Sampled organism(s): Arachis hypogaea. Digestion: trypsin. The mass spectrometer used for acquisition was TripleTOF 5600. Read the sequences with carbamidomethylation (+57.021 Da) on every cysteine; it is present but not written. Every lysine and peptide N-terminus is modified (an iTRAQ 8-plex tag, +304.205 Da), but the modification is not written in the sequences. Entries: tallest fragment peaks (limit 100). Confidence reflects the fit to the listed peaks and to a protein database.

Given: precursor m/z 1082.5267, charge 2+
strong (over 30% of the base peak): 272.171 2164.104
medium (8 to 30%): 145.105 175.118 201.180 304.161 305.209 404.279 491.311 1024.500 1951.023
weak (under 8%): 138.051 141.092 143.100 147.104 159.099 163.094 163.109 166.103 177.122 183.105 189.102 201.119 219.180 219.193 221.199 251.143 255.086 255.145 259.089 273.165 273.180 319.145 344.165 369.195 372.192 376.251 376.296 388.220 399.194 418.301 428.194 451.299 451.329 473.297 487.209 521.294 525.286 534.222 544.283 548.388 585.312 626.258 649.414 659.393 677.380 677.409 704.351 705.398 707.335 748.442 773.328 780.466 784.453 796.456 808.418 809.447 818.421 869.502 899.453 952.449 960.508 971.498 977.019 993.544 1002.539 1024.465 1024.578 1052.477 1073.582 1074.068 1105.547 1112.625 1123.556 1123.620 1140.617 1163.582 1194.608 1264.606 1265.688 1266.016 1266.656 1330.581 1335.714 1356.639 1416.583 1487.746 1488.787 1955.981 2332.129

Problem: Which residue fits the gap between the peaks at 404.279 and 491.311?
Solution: The observed gap, 87.032, agrees with the residue mass of serine (S), 87.032.

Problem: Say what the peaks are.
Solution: y1 175.118, y2 272.171, y8 899.453, b1 404.279, b2 491.311, b6 1024.500, b8 1194.608, y2-NH3 255.145, b2-H2O 473.297, b7-H2O 1105.547, cleaved tag 305.209

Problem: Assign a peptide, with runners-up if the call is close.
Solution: {"VSWMTDVAASINPTDPR": "99%"}

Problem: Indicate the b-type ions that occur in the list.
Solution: b1, b2, b6 and b8.